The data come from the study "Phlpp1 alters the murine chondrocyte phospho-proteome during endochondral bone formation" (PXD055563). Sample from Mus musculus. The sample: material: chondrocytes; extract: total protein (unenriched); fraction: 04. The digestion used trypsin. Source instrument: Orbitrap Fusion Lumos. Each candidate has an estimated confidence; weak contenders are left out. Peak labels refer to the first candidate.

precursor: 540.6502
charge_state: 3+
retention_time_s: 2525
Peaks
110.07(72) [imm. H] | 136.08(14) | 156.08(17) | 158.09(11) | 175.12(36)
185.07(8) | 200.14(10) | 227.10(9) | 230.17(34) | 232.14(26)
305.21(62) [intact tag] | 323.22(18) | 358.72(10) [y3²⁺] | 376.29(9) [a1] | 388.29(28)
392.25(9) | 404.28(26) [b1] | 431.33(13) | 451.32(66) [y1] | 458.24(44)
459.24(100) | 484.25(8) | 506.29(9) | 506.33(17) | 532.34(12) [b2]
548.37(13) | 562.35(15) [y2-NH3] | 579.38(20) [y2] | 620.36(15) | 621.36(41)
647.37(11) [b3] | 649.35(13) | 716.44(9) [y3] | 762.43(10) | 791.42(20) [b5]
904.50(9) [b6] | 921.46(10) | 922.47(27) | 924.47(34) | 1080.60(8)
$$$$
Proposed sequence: (+304.21)-VQN(+0.98)GSLHQK(+304.21) (confidence 50%); alternatively (+304.21)-VQN(+0.98)GSIHQK(+304.21) (confidence 50%)
The I/L forms fit the peaks equally well.
Neutral mass: 1618.929 Da